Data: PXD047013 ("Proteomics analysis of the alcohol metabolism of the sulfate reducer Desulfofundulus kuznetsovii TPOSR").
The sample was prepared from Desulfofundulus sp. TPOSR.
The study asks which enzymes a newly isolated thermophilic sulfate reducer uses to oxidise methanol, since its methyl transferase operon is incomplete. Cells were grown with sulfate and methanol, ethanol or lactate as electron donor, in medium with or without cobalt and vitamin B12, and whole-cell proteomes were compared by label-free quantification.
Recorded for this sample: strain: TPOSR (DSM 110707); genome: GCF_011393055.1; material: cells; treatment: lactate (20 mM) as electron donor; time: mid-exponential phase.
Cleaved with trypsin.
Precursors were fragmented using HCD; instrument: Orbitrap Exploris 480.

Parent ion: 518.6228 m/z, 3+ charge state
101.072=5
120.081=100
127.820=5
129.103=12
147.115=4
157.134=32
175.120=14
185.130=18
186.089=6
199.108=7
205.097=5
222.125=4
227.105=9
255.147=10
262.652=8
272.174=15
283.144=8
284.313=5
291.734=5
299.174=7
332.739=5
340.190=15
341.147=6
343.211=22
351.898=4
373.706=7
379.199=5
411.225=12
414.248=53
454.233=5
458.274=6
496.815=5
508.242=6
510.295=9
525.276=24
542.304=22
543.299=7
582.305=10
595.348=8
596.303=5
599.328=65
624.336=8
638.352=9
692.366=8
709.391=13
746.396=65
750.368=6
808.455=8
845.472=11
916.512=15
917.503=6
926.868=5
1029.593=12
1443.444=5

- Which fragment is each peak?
  * 101.07 = immonium Q
* 120.08 = immonium F
* 157.13 = a2
* 175.12 = y1
* 185.13 = b2
* 186.09 = internal GQ
* 199.11 = internal PE-CO
* 205.10 = internal FG
* 227.11 = internal PE
* 255.15 = y2-NH3
* 272.17 = y2
* 299.17 = b3
* 340.19 = internal PEL
* 341.15 = internal NPE
* 343.21 = y3
* 373.71 = y7++
* 379.20 = b4-NH3
* 411.23 = internal PELA
* 414.25 = y4
* 454.23 = internal LNPE
* 508.24 = b5-NH3
* 510.30 = internal PELAV
* 525.28 = b5
* 542.30 = y5
* 582.31 = y6-NH3
* 599.33 = y6
* 638.35 = b6
* 692.37 = b7-NH3
* 709.39 = b7
* 746.40 = y7
* 808.46 = b8
* 845.47 = y8
* 916.51 = y9
* 1029.59 = y10

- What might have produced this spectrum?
  ALNPELAVFGQAAPR
Estimated confidence: 99%
Next best: none close

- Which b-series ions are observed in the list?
  b2, b3, b5, b6, b7 and b8.

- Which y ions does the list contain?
  y1, y2, y3, y4, y5, y6, y7, y8, y9 and y10.

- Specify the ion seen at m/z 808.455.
  At m/z 808.455 the ion is b8, which denotes the first 8 residues (ALNPELAV), charge 1+.

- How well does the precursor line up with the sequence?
  Calc. m/z 518.6193, error +6.7 ppm.